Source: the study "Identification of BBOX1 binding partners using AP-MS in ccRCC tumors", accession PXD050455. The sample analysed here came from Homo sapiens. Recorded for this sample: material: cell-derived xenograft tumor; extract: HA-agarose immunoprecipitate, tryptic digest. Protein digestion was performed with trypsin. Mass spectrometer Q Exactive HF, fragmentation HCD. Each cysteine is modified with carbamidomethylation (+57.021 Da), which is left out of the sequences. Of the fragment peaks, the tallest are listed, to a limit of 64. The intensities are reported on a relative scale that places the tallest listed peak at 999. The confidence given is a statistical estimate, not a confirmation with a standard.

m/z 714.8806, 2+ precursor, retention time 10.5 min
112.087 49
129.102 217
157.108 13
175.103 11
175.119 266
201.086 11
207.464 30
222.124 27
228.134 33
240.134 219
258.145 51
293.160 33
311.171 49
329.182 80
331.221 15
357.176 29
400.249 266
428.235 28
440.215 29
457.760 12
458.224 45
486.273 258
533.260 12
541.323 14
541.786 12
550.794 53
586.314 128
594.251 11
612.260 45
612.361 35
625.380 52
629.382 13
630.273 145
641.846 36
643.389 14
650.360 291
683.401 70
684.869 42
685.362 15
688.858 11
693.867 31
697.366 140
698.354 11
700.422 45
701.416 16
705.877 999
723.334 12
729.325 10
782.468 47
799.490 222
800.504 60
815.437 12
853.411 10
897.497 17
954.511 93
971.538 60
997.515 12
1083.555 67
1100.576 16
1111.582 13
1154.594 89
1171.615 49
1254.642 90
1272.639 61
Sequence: EKAEGDVAALNRR (confidence 99%)
Chemical formula: C58H101N21O21; Calculated mass: 1427.7481 Da; Bond coverage: 10 of 12; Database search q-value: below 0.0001; Source protein: Tropomyosin alpha-4 chain (TPM4, P67936); Measured neutral mass: 1427.747 Da; Order not fixed by the main ion series: A9-N11
Peak annotations:
112.087 49 R-NH3 immonium
129.102 217 ?
157.108 13 y1-H2O+
175.103 11 ?
175.119 266 y1+
201.086 11 internal AE
207.464 30 ?
222.124 27 ?
228.134 33 internal LN
240.134 219 b2-H2O+
258.145 51 b2+
293.160 33 ?
311.171 49 b3-H2O+
329.182 80 b3+
331.221 15 y2+
357.176 29 internal DVAA
400.249 266 y7++
428.235 28 y3-NH3+
440.215 29 b4-H2O+
457.760 12 y8++
458.224 45 b4+
486.273 258 y9++
533.260 12 ?
541.323 14 y4-NH3+
541.786 12 y10-H2O++
550.794 53 y10++
586.314 128 y11++
594.251 11 ?
612.260 45 b6-H2O+
612.361 35 y5-NH3+
625.380 52 ?
629.382 13 y5+
630.273 145 b6+
641.846 36 y12-NH3++
643.389 14 ?
650.360 291 y12++
683.401 70 y6-NH3+
684.869 42 ?
685.362 15 ?
688.858 11 ?
693.867 31 ?
697.366 140 ?
698.354 11 ?
700.422 45 y6+
701.416 16 ?
705.877 999 p-H2O++
723.334 12 ?
729.325 10 ?
782.468 47 y7-NH3+
799.490 222 y7+
800.504 60 ?
815.437 12 ?
853.411 10 b9-H2O+
897.497 17 y8-NH3+
954.511 93 y9-NH3+
971.538 60 y9+
997.515 12 ?
1083.555 67 y10-NH3+
1100.576 16 y10+
1111.582 13 ?
1154.594 89 y11-NH3+
1171.615 49 y11+
1254.642 90 b12+
1272.639 61 ?